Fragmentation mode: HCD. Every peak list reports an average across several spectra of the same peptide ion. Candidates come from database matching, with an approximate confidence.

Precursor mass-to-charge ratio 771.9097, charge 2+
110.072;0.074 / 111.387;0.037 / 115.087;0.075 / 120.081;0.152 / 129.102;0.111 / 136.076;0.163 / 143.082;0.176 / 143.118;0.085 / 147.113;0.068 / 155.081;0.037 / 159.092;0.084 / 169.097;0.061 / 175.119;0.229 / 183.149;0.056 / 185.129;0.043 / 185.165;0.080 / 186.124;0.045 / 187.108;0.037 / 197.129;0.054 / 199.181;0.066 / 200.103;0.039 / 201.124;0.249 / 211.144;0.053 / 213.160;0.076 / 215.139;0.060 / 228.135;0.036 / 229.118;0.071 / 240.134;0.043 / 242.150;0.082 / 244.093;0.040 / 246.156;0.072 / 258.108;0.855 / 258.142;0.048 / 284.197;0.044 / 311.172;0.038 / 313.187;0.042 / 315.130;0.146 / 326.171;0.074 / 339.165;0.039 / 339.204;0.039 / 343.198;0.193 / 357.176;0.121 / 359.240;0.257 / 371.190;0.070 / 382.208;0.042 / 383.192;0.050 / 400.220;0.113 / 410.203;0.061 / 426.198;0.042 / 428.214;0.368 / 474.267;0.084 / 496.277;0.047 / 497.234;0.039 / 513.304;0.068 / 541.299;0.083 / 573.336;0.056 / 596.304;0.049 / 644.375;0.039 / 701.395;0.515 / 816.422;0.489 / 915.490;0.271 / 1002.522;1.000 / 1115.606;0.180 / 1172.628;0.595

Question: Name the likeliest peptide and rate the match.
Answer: AADIGISVDGAVDIAR - high, 99%

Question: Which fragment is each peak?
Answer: 175.119: y1, 246.156: y2, 359.240: y3, 474.267: y4, 573.336: y5, 644.375: y6, 701.395: y7, 816.422: y8, 915.490: y9, 1002.522: y10, 1115.606: y11, 1172.628: y12, 143.082: b2, 258.108: b3, 371.190: b4, 428.214: b5, 541.299: b6, 410.203: b5-H2O, 115.087: a2, 343.198: a4, 400.220: a5, 513.304: a6, 169.097: int SV-H2O, 185.129: int IA, 187.108: int SV, 201.124: int IS, 228.135: int GAV, 229.118: int DI, 240.134: int GIS-H2O, 244.093: int DGA, 258.142: int GIS, 284.197: int IGI, 357.176: int ADIG

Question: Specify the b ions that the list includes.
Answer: b2, b3, b4, b5 and b6.

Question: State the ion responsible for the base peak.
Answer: The peak at m/z 1002.522 comes from y10, that is, the last 10 residues (SVDGAVDIAR), charge 1+.

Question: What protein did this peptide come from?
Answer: Magnesium-transporting ATPase, P-type 1 (mgtA, P0ABB8), residues 651 to 666.

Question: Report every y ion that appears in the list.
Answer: y1, y2, y3, y4, y5, y6, y7, y8, y9, y10, y11 and y12.